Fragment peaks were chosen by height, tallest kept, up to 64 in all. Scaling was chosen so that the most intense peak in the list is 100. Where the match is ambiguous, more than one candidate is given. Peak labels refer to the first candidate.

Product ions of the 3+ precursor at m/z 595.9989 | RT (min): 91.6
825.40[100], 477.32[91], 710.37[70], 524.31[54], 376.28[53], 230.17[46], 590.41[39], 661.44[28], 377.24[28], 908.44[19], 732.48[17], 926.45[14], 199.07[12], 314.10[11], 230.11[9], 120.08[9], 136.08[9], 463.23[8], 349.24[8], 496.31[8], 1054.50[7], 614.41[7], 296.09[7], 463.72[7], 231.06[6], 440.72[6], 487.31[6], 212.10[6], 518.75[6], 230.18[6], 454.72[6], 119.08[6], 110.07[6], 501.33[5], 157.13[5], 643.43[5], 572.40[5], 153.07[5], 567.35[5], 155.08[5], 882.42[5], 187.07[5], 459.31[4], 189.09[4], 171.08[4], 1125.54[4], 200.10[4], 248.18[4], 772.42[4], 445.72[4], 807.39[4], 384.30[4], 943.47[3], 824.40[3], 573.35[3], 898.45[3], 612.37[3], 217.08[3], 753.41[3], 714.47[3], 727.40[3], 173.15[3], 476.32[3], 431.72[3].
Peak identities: [(120.08, "imm F"), (187.07, "int. AD"), (189.09, "int. DT-CO"), (199.07, "int. DT-H2O"), (200.10, "int. QA"), (212.10, "int. TQ-H2O"), (217.08, "int. DT"), (230.11, "int. TQ"), (230.17, "tag ion"), (231.06, "int. DD"), (349.24, "a1"), (376.28, "y1"), (377.24, "b1"), (459.31, "y2-H2O"), (477.32, "y2"), (496.31, "a2"), (524.31, "b2"), (567.35, "a3"), (572.40, "y3-H2O"), (590.41, "y3"), (643.43, "y4-H2O"), (661.44, "y4"), (710.37, "b4"), (714.47, "y5-H2O"), (732.48, "y5"), (807.39, "b5-H2O"), (825.40, "b5"), (898.45, "a6"), (908.44, "b6-H2O"), (926.45, "b6"), (1054.50, "b7"), (1125.54, "b8")]
Ranked matches:
1) [TMT6plex]-FFADDTQAALTK[TMT6plex] (very strong, 99%)
Calculated monoisotopic mass: 1784.9714 Da | Precursor error: +1.9 ppm | Explained intensity: 80% | Cleavages seen: 10 of 11 | Protein: E3 UFM1-protein ligase 1 (UFL1, O94874) | Location: 560-571 | Species: Homo sapiens

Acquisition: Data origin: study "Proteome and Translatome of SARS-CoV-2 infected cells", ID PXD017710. The biological material was derived from Homo sapiens. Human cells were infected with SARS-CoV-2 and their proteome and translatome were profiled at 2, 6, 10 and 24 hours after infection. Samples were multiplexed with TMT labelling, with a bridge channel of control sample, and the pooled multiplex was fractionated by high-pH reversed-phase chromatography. Proteolysis was carried out with trypsin. These are HCD spectra acquired on Q Exactive HF.